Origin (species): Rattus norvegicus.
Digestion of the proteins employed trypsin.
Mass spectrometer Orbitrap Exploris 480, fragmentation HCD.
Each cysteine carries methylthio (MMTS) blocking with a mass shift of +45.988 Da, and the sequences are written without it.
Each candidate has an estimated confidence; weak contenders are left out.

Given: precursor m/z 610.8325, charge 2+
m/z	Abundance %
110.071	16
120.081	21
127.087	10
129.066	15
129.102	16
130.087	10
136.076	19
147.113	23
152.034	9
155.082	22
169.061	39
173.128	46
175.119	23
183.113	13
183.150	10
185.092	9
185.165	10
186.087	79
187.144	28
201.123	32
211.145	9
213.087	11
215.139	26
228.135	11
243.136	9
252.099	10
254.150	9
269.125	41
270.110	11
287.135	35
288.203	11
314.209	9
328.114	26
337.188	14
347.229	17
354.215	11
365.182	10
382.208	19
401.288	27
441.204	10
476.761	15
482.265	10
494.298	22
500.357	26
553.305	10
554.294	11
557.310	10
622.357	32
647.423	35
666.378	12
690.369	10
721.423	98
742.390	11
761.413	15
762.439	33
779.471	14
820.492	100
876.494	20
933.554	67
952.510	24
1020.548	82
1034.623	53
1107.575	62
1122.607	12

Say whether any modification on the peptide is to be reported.
No, nothing to report.

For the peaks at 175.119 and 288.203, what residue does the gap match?
The gap is 113.084, which matches leucine or isoleucine (L/I), residue mass 113.084.

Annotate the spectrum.
y1 +R 175.119, y2 +L 288.203, y3 +L 401.288, y4 +V 500.357, y5 +F 647.423, y7 +ND 876.494, y9 +SG 1020.548, y10 +S 1107.575, y10(2+) 554.294, b2 +LS 201.123, b2-18 183.113, b5-18 441.204, a2 173.128, imm. F 120.081

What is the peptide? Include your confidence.
LSSGNDFVLLR 90%

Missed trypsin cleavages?
None.